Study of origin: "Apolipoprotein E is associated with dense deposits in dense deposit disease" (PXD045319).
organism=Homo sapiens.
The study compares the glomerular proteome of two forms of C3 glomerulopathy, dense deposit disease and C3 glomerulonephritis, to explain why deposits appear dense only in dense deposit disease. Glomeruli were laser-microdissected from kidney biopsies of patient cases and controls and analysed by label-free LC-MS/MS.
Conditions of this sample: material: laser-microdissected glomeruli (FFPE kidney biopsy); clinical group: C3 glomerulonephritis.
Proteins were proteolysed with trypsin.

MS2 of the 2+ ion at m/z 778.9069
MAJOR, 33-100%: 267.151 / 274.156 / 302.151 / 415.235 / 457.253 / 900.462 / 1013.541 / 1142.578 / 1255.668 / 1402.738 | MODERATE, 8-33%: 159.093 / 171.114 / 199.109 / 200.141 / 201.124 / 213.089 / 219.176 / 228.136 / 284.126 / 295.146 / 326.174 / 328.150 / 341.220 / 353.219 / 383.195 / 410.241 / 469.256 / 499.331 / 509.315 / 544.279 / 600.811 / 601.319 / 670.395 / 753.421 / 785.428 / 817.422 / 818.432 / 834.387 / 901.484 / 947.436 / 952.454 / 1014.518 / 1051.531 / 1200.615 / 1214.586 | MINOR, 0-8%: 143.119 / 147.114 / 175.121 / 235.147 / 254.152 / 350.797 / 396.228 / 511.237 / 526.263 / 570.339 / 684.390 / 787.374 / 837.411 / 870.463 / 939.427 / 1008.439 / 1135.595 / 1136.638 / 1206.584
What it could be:
1) (cam)-PFLELDTNLPANR: 80%
Interpreted peaks:
175.12,y1 +R
457.25,y4 +PAN
570.34,y5 +L
785.43,y7 +TN
900.46,y8 +D
1013.54,y9 +L
1142.58,y10 +E
1255.67,y11 +L
1402.74,y12 +F
302.15,b2 +(cam)-PF
415.24,b3 +L
544.28,b4 +E
526.26,b4-H2O
274.16,a2
200.14,internal-NL-CO
228.14,internal-NL
396.23,internal-NLPA